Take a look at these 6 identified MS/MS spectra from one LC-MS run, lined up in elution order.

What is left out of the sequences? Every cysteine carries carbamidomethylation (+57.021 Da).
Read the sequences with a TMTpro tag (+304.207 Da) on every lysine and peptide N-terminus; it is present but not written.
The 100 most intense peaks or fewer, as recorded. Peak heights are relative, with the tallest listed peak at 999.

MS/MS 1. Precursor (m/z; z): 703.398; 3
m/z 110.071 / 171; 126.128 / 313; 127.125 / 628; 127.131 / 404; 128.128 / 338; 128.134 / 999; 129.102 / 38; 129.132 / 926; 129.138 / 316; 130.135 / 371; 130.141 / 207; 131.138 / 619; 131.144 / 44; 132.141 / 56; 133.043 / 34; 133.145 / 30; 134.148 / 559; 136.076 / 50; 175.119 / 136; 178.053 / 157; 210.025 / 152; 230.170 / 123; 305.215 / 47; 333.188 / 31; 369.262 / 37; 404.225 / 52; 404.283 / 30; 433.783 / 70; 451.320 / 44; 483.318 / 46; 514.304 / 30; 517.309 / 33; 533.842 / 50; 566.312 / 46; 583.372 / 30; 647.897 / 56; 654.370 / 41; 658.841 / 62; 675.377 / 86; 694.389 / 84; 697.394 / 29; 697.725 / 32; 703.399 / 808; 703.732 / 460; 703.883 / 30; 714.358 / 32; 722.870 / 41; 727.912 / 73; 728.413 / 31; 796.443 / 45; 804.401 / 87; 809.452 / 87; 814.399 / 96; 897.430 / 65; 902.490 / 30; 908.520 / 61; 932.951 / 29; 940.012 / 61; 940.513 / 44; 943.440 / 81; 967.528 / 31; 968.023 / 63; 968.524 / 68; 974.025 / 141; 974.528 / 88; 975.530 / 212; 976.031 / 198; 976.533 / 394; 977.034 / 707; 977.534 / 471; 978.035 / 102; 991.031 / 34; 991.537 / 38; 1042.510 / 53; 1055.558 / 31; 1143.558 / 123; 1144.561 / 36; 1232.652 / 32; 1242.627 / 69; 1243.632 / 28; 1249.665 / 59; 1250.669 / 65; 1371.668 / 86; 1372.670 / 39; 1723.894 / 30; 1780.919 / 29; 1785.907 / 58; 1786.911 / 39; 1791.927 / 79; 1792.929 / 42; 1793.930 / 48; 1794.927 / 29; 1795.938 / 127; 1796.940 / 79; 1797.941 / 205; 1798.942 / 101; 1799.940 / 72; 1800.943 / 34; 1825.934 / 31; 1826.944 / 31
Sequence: KEVTVECHIAGTR
Assignment confidence: very strong, 99%
Monoisotopic mass: 2107.1705 Da
Bonds covered: 11 of 12
Precursor neutral mass: 2107.172 Da
Annotated peaks:
- H immonium, 110.071
- reporter ion, 126.128
- reporter ion, 127.125
- reporter ion, 127.131
- reporter ion, 128.128
- reporter ion, 128.134
- reporter ion, 129.132
- reporter ion, 129.138
- reporter ion, 130.135
- reporter ion, 130.141
- reporter ion, 131.138
- reporter ion, 131.144
- reporter ion, 132.141
- C(cam) immonium, 133.043
- reporter ion, 133.145
- reporter ion, 134.148
- y1, 175.119
- cleaved tag, 305.215
- y3, 333.188
- b1²⁺, 369.262
- y4, 404.225
- b2²⁺, 433.783
- b3²⁺, 483.318
- y5, 517.309
- b4²⁺, 533.842
- b5²⁺, 583.372
- b6²⁺, 647.897
- y6, 654.370
- precursor-H2O³⁺, 697.394
- precursor-H2O³⁺ iso1, 697.725
- precursor³⁺, 703.399
- precursor³⁺ iso1, 703.732
- b7²⁺, 727.912
- b7²⁺ iso1, 728.413
- b8²⁺, 796.443
- y7, 814.399
- y8, 943.440
- b12²⁺, 967.528
- b12²⁺ iso1, 968.023
- b12²⁺ iso2, 968.524
- y9, 1042.510
- y10, 1143.558
- y10 iso1, 1144.561
- y11, 1242.627
- y11 iso1, 1243.632
- y12, 1371.668
- y12 iso1, 1372.670

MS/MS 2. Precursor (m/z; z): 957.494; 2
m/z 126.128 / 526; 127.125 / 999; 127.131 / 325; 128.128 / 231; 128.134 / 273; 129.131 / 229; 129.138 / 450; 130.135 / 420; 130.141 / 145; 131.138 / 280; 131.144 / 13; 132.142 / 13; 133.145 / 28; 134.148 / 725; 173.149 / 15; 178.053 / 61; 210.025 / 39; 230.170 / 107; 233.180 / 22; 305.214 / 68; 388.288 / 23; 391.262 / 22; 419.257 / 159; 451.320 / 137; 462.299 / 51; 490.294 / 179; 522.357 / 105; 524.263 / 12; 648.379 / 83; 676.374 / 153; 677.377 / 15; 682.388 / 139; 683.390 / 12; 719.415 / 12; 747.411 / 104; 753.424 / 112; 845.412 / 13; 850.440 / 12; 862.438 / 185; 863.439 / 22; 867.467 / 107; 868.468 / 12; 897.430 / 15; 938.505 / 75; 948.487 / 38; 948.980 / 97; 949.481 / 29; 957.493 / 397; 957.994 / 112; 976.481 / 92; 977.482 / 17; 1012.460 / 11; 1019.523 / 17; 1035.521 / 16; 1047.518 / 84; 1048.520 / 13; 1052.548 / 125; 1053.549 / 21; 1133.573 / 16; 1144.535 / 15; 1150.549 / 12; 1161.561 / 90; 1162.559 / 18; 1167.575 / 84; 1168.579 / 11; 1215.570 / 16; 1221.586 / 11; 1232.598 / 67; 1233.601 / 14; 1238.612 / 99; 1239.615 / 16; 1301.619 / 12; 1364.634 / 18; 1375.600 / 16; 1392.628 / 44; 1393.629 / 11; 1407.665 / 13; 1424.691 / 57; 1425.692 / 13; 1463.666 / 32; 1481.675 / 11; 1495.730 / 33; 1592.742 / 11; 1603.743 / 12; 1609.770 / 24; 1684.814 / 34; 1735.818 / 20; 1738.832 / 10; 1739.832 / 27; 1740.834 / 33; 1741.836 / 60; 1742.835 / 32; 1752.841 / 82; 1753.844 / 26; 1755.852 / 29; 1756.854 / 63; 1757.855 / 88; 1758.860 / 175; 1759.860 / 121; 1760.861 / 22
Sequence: NAWADNANACAK
Assignment confidence: very strong, 99%
Monoisotopic mass: 1912.9711 Da
Bonds covered: 11 of 11
Precursor neutral mass: 1912.973 Da
Annotated peaks:
- reporter ion, 126.128
- reporter ion, 127.125
- reporter ion, 127.131
- reporter ion, 128.128
- reporter ion, 128.134
- reporter ion, 129.131
- reporter ion, 129.138
- reporter ion, 130.135
- reporter ion, 130.141
- reporter ion, 131.138
- reporter ion, 131.144
- reporter ion, 132.142
- reporter ion, 133.145
- reporter ion, 134.148
- cleaved tag, 305.214
- a1, 391.262
- b1, 419.257
- y1, 451.320
- a2, 462.299
- b2, 490.294
- y2, 522.357
- a3, 648.379
- b3, 676.374
- b3 iso1, 677.377
- y3, 682.388
- y3 iso1, 683.390
- a4, 719.415
- b4, 747.411
- y4, 753.424
- b5-NH3, 845.412
- y5-NH3, 850.440
- b5, 862.438
- b5 iso1, 863.439
- y5, 867.467
- y5 iso1, 868.468
- y6, 938.505
- precursor-H2O²⁺, 948.487
- precursor-NH3²⁺, 948.980
- precursor-NH3²⁺ iso1, 949.481
- precursor²⁺, 957.493
- precursor²⁺ iso1, 957.994
- b6, 976.481
- b6 iso1, 977.482
- a7, 1019.523
- y7-NH3, 1035.521
- b7, 1047.518
- b7 iso1, 1048.520
- y7, 1052.548
- y7 iso1, 1053.549
- a8, 1133.573
- b8-NH3, 1144.535
- y8-NH3, 1150.549
- b8, 1161.561
- b8 iso1, 1162.559
- y8, 1167.575
- y8 iso1, 1168.579
- b9-NH3, 1215.570
- y9-NH3, 1221.586
- b9, 1232.598
- b9 iso1, 1233.601
- y9, 1238.612
- y9 iso1, 1239.615
- a10, 1364.634
- b10-NH3, 1375.600
- b10, 1392.628
- b10 iso1, 1393.629
- y10-NH3, 1407.665
- y10, 1424.691
- y10 iso1, 1425.692
- b11, 1463.666
- y11, 1495.730

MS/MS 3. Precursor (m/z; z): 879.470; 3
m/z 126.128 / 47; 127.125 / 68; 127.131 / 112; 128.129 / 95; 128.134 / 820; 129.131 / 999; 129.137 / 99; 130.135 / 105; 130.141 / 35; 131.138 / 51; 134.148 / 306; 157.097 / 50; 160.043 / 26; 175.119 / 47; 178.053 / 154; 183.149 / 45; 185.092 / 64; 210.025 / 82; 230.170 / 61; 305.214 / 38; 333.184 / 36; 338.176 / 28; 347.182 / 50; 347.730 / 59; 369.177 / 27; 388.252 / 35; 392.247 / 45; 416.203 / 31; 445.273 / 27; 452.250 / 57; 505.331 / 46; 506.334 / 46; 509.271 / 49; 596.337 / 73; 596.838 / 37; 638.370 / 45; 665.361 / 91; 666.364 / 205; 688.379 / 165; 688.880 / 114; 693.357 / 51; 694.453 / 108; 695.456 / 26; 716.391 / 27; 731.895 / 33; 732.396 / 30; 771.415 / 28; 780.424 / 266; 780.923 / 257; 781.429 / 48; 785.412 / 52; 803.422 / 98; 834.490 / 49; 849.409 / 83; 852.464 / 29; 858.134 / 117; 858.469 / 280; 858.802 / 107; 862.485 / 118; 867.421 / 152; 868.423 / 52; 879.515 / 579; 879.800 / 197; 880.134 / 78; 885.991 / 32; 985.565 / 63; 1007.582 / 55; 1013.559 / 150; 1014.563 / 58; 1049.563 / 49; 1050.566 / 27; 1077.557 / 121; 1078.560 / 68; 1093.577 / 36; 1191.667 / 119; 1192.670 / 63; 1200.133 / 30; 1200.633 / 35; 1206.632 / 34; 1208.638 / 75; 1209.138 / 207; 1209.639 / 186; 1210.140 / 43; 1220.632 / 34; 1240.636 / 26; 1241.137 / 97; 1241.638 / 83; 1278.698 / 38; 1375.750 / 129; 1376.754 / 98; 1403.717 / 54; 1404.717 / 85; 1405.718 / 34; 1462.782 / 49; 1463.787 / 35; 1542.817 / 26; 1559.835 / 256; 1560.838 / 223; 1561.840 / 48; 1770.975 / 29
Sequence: M[+15.9949]GPSSSPIPSPSPSPTDSKR
Assignment confidence: very strong, 99%
Monoisotopic mass: 2635.3773 Da
Bonds covered: 12 of 19
Precursor neutral mass: 2635.388 Da
Annotated peaks:
- reporter ion, 126.128
- reporter ion, 127.125
- reporter ion, 127.131
- reporter ion, 128.129
- reporter ion, 128.134
- reporter ion, 129.131
- reporter ion, 129.137
- reporter ion, 130.135
- reporter ion, 130.141
- reporter ion, 131.138
- reporter ion, 134.148
- y1, 175.119
- cleaved tag, 305.214
- y3²⁺, 347.730
- internal PSPS, 369.177
- b2-CH4SO, 445.273
- b1, 452.250
- b2, 509.271
- y8²⁺, 596.337
- y8²⁺ iso1, 596.838
- a4, 665.361
- y10²⁺, 688.379
- y10²⁺ iso1, 688.880
- b4, 693.357
- y3, 694.453
- y3 iso1, 695.456
- b5-CH4SO, 716.391
- y11²⁺, 731.895
- y11²⁺ iso1, 732.396
- y12-H2O²⁺, 771.415
- y12²⁺, 780.424
- y12²⁺ iso1, 780.923
- y12²⁺ iso2, 781.429
- b6-CH4SO, 803.422
- b6-H2O, 849.409
- precursor-CH4SO³⁺, 858.134
- precursor-CH4SO³⁺ iso1, 858.469
- precursor-CH4SO³⁺ iso2, 858.802
- b6, 867.421
- b6 iso1, 868.423
- y6, 1007.582
- b8-CH4SO, 1013.559
- b8-CH4SO iso1, 1014.563
- a8, 1049.563
- a8 iso1, 1050.566
- b8, 1077.557
- b8 iso1, 1078.560
- y8, 1191.667
- y8 iso1, 1192.670
- y9, 1278.698
- y10, 1375.750
- y10 iso1, 1376.754
- y11, 1462.782
- y11 iso1, 1463.787
- y12-NH3, 1542.817
- y12, 1559.835
- y12 iso1, 1560.838
- y12 iso2, 1561.840

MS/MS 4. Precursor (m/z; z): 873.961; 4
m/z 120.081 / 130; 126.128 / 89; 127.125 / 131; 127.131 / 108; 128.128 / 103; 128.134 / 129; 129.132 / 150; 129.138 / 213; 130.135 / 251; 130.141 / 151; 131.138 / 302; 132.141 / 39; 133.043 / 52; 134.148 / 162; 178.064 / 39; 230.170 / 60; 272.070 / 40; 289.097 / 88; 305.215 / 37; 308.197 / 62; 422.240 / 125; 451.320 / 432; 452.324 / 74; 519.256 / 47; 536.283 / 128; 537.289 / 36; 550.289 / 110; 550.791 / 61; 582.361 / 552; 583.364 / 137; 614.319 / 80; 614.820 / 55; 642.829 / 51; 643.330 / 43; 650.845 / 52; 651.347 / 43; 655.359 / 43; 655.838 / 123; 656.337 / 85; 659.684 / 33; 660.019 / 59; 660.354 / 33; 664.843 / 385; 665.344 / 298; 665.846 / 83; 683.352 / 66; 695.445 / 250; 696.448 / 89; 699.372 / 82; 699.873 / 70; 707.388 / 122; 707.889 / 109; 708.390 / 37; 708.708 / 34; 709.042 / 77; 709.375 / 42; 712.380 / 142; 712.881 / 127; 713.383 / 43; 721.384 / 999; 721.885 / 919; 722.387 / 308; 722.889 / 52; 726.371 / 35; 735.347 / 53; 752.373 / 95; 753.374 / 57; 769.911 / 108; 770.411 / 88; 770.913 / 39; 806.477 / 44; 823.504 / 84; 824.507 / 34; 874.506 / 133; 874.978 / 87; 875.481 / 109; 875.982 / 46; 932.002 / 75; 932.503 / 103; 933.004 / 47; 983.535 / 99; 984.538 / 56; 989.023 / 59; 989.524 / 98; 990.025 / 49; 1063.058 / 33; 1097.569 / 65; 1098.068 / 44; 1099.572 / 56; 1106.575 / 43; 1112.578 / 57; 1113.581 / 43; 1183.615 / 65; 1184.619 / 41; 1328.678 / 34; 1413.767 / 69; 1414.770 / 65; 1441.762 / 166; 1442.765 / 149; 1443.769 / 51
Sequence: ERPEAPDQTLPPLNNFSVAECQLMK
Assignment confidence: very strong, 99%
Monoisotopic mass: 3491.8038 Da
Bonds covered: 14 of 24
Precursor neutral mass: 3491.815 Da
Annotated peaks:
- F immonium, 120.081
- reporter ion, 126.128
- reporter ion, 127.125
- reporter ion, 127.131
- reporter ion, 128.128
- reporter ion, 128.134
- reporter ion, 129.132
- reporter ion, 129.138
- reporter ion, 130.135
- reporter ion, 130.141
- reporter ion, 131.138
- reporter ion, 132.141
- C(cam) immonium, 133.043
- reporter ion, 134.148
- internal CQ, 289.097
- cleaved tag, 305.215
- internal LPP, 308.197
- internal PPLN, 422.240
- y1, 451.320
- y1 iso1, 452.324
- internal PPLNN, 536.283
- internal PPLNN iso1, 537.289
- b7²⁺, 550.289
- b7²⁺ iso1, 550.791
- y2, 582.361
- y2 iso1, 583.364
- b8²⁺, 614.319
- b8²⁺ iso1, 614.820
- b9-H2O²⁺, 655.838
- b9-H2O²⁺ iso1, 656.337
- b9²⁺, 664.843
- b9²⁺ iso1, 665.344
- b9²⁺ iso2, 665.846
- internal PPLNNF, 683.352
- y3, 695.445
- y3 iso1, 696.448
- b10-H2O²⁺, 712.380
- b10-H2O²⁺ iso1, 712.881
- b10-H2O²⁺ iso2, 713.383
- b10²⁺, 721.384
- b10²⁺ iso1, 721.885
- b10²⁺ iso2, 722.387
- b10²⁺ iso3, 722.889
- b11²⁺, 769.911
- b11²⁺ iso1, 770.411
- b11²⁺ iso2, 770.913
- y4-NH3, 806.477
- y4, 823.504
- y4 iso1, 824.507
- b14²⁺, 932.002
- b14²⁺ iso1, 932.503
- b14²⁺ iso2, 933.004
- y5, 983.535
- y5 iso1, 984.538
- b15²⁺, 989.023
- b15²⁺ iso1, 989.524
- b15²⁺ iso2, 990.025
- b17-NH3²⁺, 1097.569
- b17-NH3²⁺ iso1, 1098.068
- b7, 1099.572
- y6, 1112.578
- y6 iso1, 1113.581
- y7, 1183.615
- y7 iso1, 1184.619
- b9, 1328.678
- a10, 1413.767
- a10 iso1, 1414.770
- b10, 1441.762
- b10 iso1, 1442.765
- b10 iso2, 1443.769

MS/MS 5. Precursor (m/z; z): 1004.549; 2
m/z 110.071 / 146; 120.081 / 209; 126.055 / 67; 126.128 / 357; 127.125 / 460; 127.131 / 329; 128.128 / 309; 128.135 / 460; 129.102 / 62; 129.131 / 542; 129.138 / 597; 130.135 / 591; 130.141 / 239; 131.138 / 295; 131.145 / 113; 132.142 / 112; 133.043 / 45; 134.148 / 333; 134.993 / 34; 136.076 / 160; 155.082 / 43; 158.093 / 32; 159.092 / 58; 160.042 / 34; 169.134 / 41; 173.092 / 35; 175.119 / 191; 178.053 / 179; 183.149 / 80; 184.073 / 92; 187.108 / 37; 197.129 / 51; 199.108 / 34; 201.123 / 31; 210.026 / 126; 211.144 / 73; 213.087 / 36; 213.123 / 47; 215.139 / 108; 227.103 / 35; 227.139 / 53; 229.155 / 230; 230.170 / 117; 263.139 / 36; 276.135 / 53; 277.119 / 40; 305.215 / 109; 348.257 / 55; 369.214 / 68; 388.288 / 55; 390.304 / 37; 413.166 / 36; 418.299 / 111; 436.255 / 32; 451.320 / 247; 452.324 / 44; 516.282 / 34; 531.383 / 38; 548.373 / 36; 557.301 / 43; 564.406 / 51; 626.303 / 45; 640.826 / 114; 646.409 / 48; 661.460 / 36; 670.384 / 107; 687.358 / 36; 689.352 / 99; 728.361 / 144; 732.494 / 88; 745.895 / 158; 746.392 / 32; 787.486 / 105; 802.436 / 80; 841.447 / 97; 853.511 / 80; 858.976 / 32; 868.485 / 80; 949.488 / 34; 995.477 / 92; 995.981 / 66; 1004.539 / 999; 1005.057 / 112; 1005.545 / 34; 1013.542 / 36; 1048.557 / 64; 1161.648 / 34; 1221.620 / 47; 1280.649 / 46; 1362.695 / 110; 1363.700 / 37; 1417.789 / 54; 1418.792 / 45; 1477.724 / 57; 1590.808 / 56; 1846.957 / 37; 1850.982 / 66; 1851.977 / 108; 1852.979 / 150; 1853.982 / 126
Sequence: LLDTEETDLMLAALR
Assignment confidence: strong, 90%
Monoisotopic mass: 2007.0883 Da
Bonds covered: 5 of 14
Precursor neutral mass: 2007.083 Da
Annotated peaks:
- reporter ion, 126.128
- reporter ion, 127.125
- reporter ion, 127.131
- reporter ion, 128.128
- reporter ion, 128.135
- reporter ion, 129.131
- reporter ion, 129.138
- reporter ion, 130.135
- reporter ion, 130.141
- reporter ion, 131.138
- reporter ion, 131.145
- reporter ion, 132.142
- reporter ion, 134.148
- y1-NH3, 158.093
- y1, 175.119
- cleaved tag, 305.215
- a1, 390.304
- b1, 418.299
- b2, 531.383
- b3, 646.409
- y7, 787.486
- b8, 1221.620
- y12, 1362.695
- y12 iso1, 1363.700
- y13, 1477.724
- y14, 1590.808

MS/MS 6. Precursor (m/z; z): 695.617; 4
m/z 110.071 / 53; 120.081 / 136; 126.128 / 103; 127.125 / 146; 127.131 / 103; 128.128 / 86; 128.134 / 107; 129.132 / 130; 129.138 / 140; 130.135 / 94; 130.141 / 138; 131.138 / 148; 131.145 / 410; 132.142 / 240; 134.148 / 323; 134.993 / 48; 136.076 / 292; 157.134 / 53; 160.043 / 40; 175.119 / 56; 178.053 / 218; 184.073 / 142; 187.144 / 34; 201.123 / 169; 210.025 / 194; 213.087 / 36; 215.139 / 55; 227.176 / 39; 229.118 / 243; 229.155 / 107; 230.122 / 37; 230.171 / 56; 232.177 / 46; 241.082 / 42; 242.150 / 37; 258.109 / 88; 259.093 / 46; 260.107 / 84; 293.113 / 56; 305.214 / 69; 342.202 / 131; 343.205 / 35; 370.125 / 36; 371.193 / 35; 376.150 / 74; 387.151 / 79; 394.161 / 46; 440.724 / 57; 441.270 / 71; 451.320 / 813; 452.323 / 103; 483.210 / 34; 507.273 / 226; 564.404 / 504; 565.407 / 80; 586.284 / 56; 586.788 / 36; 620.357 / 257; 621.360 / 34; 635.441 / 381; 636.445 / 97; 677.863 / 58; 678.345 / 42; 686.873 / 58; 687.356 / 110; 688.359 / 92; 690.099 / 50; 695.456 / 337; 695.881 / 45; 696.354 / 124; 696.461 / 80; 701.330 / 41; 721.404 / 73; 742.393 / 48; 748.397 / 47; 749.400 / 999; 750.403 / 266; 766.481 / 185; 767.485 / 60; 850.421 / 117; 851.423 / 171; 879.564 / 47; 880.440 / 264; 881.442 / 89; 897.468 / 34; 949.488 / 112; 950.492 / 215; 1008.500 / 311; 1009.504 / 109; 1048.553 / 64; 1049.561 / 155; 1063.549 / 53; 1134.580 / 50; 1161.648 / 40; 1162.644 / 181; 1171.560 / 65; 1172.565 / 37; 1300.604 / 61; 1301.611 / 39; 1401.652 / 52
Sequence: SDLEMQYETLQEELMALK
Assignment confidence: very strong, 99%
Monoisotopic mass: 2778.4317 Da
Bonds covered: 13 of 17
Precursor neutral mass: 2778.439 Da
Annotated peaks:
- reporter ion, 126.128
- reporter ion, 127.125
- reporter ion, 127.131
- reporter ion, 128.128
- reporter ion, 128.134
- reporter ion, 129.132
- reporter ion, 129.138
- reporter ion, 130.135
- reporter ion, 130.141
- reporter ion, 131.138
- reporter ion, 131.145
- reporter ion, 132.142
- reporter ion, 134.148
- Y immonium, 136.076
- internal TL-CO, 187.144
- internal DL-CO, 201.123
- internal TL, 215.139
- internal DL, 229.118
- internal DL iso1, 230.122
- internal EE-H2O, 241.082
- internal LQ, 242.150
- internal QE, 258.109
- internal EE, 259.093
- internal MQ, 260.107
- internal YE, 293.113
- cleaved tag, 305.214
- internal LQE, 371.193
- internal YET-H2O, 376.150
- internal QEE, 387.151
- internal YET, 394.161
- y1, 451.320
- y1 iso1, 452.323
- b2, 507.273
- y2, 564.404
- y2 iso1, 565.407
- b3, 620.357
- b3 iso1, 621.360
- y3, 635.441
- y3 iso1, 636.445
- a4, 721.404
- b4, 749.400
- b4 iso1, 750.403
- y4, 766.481
- y4 iso1, 767.485
- y5, 879.564
- b5, 880.440
- b5 iso1, 881.442
- b6, 1008.500
- b6 iso1, 1009.504
- b7, 1171.560
- b7 iso1, 1172.565
- b8, 1300.604
- b8 iso1, 1301.611
- b9, 1401.652

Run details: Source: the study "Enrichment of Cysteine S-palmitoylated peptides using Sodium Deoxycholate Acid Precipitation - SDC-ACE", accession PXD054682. The study's record names Acyrthosiphon pisum and Mus musculus. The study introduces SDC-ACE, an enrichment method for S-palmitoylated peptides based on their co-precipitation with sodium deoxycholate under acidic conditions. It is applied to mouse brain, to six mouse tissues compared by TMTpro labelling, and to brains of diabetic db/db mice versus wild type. Carbonate membrane enrichment, NEM blocking of free cysteines, Lys-C/trypsin digestion, TMTpro labelling, SDC acid precipitation, DTT de-palmitoylation and iodoacetamide alkylation, high-pH RP fractionation into 20 fractions; nanoLC C18, Orbitrap Exploris 480, HCD. Recorded for this sample: material: tissue membrane protein fraction (pooled TMT mix of six tissues); tmt channels: kidney, heart, brain, liver, brown adipose tissue, white adipose tissue (2 replicates each), tissue mixture; extract: SDC-ACE enriched de-palmitoylated peptides; method: TMTpro labelling, high pH RP fractionation, Orbitrap Exploris 480, HCD; fraction: high pH fraction 05. The proteins had been digested by trypsin. Fragmented by HCD.